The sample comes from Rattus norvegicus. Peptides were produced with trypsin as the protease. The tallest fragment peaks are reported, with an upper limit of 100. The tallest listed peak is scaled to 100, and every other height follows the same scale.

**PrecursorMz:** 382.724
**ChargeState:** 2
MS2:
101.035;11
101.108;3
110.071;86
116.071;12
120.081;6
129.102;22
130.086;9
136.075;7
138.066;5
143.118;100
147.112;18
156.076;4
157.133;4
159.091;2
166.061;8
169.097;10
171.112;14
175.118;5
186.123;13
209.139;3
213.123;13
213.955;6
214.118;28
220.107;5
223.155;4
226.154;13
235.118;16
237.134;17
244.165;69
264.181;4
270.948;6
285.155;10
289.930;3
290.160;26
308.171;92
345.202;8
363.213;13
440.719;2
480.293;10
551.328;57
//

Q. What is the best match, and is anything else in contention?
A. (carb)-GIAVHPK (prob. 85%) / something else (prob. 15%)

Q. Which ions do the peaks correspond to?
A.
  147.112 y1 +K
  244.165 y2 +P
  480.293 y4 +VH
  551.328 y5 +A
  101.035 b1 +(carb)-G
  214.118 b2 +I
  285.155 b3 +A
  129.102 y1-H2O
  130.086 y1-NH3
  226.154 y2-H2O
  363.213 y3-H2O
  186.123 a2
  143.118 internal AV-CO
  171.112 internal AV
  209.139 internal VH-CO
  235.118 internal HP
  237.134 internal VH
  308.171 internal AVH
  101.108 Imm-K
  110.071 Imm-H